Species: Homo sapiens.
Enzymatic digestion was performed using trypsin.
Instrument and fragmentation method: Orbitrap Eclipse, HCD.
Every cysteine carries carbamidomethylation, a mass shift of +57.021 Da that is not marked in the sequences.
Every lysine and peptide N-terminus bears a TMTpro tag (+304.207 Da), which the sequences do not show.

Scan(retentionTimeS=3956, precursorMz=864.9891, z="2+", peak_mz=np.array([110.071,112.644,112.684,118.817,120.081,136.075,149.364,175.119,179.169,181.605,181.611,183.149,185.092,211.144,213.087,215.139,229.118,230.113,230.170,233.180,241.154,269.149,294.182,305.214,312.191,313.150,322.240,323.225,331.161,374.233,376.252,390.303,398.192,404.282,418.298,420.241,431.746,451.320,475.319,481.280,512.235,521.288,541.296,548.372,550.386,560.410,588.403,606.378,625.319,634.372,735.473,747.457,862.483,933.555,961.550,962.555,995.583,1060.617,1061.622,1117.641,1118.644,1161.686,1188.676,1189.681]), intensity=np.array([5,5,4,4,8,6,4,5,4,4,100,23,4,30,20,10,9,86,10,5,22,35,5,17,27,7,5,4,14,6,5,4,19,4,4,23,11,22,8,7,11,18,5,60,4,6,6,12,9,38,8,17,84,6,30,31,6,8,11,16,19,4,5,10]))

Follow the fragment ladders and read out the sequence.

Precursor record: m/z 864.9891 | charge 2+ | neutral mass 1727.964 Da.

y fragments, read from the C-terminus, starting with one water and one proton (19.018):
y2 230.113: +211.095 = a gap consistent with N + P
y3 331.161: +101.048 = T
y5 541.296: +210.135 = a gap consistent with L/I + P
Mass difference, last y ion to MH+: 1187.67 = a gap, not read here

b ions in order from the N-terminus, measured from a proton (1.007):
b1 420.241: +419.234 = D with the terminal +304.21
b2 521.288: +101.047 = T
b3 634.372: +113.084 = L/I
b4 747.457: +113.085 = L/I
b5 862.483: +115.026 = D
b6 961.550: +99.067 = V
b7 1060.617: +99.067 = V
b8 1117.641: +57.024 = G
b9 1188.676: +71.035 = A

Result: DTLLDVVGA{210.135}T{211.095}, incomplete where a mass is shown. Each L may be isoleucine.

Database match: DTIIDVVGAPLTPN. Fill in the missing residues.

PL weighs 210.137, for the gap of 210.135.
PN weighs 211.096, for the gap of 211.095.
Peptide mass: 1727.963 Da (calculated).

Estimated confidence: firm
Peak labels:
213.087 y_2-NH3
230.113 y_2
294.182 int. PLT-H2O
305.214 tag ion
312.191 int. PLT
313.150 y_3-H2O
331.161 y_3
420.241 b_1
521.288 b_2
541.296 y_5
606.378 a_3
634.372 b_3
747.457 b_4
862.483 b_5
933.555 a_6
961.550 b_6
962.555 b_6+i
1060.617 b_7
1061.622 b_7+i
1117.641 b_8
1118.644 b_8+i
1188.676 b_9